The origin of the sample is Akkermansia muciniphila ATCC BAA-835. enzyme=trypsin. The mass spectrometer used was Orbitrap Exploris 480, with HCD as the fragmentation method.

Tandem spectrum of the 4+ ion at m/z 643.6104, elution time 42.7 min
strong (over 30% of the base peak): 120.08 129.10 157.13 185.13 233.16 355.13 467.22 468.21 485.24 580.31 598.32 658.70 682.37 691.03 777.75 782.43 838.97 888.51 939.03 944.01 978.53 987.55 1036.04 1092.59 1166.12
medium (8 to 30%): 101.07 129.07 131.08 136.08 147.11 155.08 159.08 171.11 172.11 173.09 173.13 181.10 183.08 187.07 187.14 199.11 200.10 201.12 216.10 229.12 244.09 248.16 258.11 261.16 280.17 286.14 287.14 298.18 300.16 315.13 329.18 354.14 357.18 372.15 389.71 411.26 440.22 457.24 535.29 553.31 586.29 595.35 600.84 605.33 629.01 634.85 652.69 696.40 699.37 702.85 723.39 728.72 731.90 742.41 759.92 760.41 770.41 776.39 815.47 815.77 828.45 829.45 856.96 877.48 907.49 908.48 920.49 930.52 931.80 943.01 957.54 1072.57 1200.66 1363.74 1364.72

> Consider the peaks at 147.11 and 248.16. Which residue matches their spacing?
The residue mass of threonine (T) is 101.05, which matches the gap of 101.05.

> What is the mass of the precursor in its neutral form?
Result 2570.412 Da; calc: (m/z − 1.00728) × 4.

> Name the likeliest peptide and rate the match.
- QAGDLLPTVITVYKDKSFSFITK - 99%

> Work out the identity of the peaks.
147.11 y1; 248.16 y2; 595.35 y5; 298.18 y5²⁺; 742.41 y6; 829.45 y7; 957.54 y8; 1072.57 y9; 1200.66 y10; 600.84 y10²⁺; 1363.74 y11; 682.37 y11²⁺; 731.90 y12²⁺; 782.43 y13²⁺; 838.97 y14²⁺; 888.51 y15²⁺; 939.03 y16²⁺; 987.55 y17²⁺; 658.70 y17³⁺; 696.40 y18³⁺; 200.10 b2; 372.15 b4; 485.24 b5; 598.32 b6; 129.10 y1-H2O; 723.39 y12-NH3²⁺; 930.52 y16-NH3²⁺; 183.08 b2-NH3; 354.14 b4-H2O; 355.13 b4-NH3; 467.22 b5-H2O; 468.21 b5-NH3; 580.31 b6-H2O; 877.48 b9-H2O; 1092.59 b11-NH3; 101.07 a1; 172.11 a2; 457.24 a5; 129.07 int AG; 171.11 int PT-CO; 173.13 int TV-CO; 181.10 int PT-H2O; 199.11 int PT; 201.12 int TV; 229.12 int DL; 233.16 int FI-CO; 244.09 int AGD; 261.16 int FI; 286.14 int GDL; 357.18 int AGDL; 411.26 int LPTV; 535.29 int YKDK; 120.08 imm. F; 136.08 imm. Y

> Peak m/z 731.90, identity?
Assignment for m/z 731.90: y12²⁺, i.e. the last 12 residues (VYKDKSFSFITK), charge 2+.